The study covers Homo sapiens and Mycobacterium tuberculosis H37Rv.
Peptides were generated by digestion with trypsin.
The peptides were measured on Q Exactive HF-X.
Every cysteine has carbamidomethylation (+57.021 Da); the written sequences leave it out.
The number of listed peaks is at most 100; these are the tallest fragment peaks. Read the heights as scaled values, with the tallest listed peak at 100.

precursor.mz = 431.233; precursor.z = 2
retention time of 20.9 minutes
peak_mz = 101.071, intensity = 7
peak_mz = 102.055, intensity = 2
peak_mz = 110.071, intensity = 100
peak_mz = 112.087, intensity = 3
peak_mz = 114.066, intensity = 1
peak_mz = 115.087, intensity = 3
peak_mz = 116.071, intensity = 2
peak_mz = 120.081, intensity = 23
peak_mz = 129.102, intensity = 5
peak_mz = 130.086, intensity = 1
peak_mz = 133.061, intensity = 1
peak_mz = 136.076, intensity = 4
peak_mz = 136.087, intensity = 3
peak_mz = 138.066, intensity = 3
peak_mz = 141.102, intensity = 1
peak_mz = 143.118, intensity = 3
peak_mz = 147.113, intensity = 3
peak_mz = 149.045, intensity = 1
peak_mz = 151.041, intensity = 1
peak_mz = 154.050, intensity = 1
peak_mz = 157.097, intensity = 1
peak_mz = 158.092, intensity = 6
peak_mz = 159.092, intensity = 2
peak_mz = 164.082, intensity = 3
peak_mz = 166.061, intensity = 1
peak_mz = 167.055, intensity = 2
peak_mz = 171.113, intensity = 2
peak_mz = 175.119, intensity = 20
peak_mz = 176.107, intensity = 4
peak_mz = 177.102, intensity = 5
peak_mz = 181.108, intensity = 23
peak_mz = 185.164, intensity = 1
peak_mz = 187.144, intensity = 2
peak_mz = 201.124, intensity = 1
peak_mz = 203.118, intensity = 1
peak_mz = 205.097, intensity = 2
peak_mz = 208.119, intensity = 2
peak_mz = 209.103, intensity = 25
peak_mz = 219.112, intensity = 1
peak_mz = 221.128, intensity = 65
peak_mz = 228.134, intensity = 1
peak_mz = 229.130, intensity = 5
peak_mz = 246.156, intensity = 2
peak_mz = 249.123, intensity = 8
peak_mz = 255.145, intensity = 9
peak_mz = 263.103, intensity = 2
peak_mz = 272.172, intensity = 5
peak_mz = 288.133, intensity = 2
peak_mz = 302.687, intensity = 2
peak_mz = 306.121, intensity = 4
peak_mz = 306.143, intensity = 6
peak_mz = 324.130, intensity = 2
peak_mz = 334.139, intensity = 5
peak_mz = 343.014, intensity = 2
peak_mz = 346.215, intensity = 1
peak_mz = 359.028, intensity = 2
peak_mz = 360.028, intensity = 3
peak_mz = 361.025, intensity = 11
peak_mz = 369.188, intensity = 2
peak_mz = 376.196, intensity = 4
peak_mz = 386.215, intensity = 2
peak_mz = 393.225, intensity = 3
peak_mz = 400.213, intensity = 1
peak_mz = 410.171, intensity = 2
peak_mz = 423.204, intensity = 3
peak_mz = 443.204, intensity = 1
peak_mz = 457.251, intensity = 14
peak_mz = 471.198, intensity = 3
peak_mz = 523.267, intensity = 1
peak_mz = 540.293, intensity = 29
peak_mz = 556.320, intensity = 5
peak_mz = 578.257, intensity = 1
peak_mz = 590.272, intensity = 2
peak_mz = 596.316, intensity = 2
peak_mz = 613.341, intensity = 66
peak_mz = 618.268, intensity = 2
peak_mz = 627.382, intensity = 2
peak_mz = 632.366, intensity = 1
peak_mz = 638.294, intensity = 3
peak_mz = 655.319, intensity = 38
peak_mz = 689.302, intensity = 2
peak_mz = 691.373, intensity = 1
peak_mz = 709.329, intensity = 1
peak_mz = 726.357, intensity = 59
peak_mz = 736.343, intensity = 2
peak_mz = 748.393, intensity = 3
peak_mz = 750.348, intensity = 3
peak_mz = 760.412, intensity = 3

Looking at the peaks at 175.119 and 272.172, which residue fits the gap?
For a gap of 97.053, the match is proline (P), with residue mass 97.053.

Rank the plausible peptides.
TFGVANPR (99%)

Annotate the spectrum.
y1 at 175.12 | y2 at 272.17 | y3 at 386.22 | y4 at 457.25 | y4++ at 229.13 | y5 at 556.32 | y6 at 613.34 | y7 at 760.41 | b2 at 249.12 | b3 at 306.14 | y1-NH3 at 158.09 | y2-NH3 at 255.15 | y3-NH3 at 369.19 | y6-NH3 at 596.32 | b3-H2O at 288.13 | a2 at 221.13 | int GVA at 228.13 | imm R-NH3 at 112.09 | imm F at 120.08
Another precursor seems to contribute: HADFFAR, charge 2, m/z 432.21; its peaks: b2 at 209.10 | y2 at 246.16 | b3 at 324.13 | y3 at 393.23 | b4 at 471.20 | y4 at 540.29 | b5 at 618.27 | y5 at 655.32 | b6 at 689.30 | y6 at 726.36